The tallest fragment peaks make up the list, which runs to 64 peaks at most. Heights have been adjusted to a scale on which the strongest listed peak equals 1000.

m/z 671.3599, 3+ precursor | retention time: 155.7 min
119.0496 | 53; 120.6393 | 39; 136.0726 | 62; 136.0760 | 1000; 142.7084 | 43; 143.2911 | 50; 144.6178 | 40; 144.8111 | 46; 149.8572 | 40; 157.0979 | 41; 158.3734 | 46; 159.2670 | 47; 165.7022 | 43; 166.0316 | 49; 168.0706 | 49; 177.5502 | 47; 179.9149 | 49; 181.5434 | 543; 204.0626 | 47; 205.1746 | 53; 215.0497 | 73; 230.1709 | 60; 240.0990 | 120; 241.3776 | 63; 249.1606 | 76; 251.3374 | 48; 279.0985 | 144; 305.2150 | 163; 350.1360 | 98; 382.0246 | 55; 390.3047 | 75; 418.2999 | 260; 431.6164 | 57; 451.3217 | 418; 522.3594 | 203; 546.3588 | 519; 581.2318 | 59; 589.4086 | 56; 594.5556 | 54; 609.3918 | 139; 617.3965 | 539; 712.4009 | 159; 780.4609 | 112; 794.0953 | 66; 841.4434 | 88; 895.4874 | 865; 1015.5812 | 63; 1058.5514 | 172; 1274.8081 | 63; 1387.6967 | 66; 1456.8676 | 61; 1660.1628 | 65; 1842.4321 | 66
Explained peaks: y1 +K[TMTpro] = 451.3217, y2 +A = 522.3594, y3 +S = 609.3918, y4 +C = 712.4009, y5 +E = 841.4434, b1 +[TMTpro]-I = 418.2999, b2 +Q = 546.3588, b3 +A = 617.3965, b4 +Y = 780.4609, b5 +D = 895.4874, b6 +Y = 1058.5514, a1 = 390.3047, int. YD = 279.0985, int. AYD = 350.1360, imm. Y = 136.0760, intact tag = 305.2150
Potential peptides: {"[TMTpro]-IQAYDYLECSAK[TMTpro]": "99%"}
Modified residues: a TMTpro tag on the N-terminus and a TMTpro tag on K12; Molecular formula: C78[13C]14H144N16[15N]4O27S; Calculated mass: 2011.0582 Da; Matched intensity: 66%; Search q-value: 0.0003; Protein match: Rho-related GTP-binding protein RhoB (Rhob, P62746); Location: 151-162; Residues whose order the peaks leave open: none

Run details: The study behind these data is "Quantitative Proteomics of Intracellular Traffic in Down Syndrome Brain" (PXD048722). Sample from Mus musculus. Sample conditions: strain: Ts65Dn x B6C3F1 offspring; material: cerebral cortex synaptic fraction; extract: Triton-insoluble synaptic fraction. enzyme=trypsin. Acquisition instrument: Orbitrap Fusion.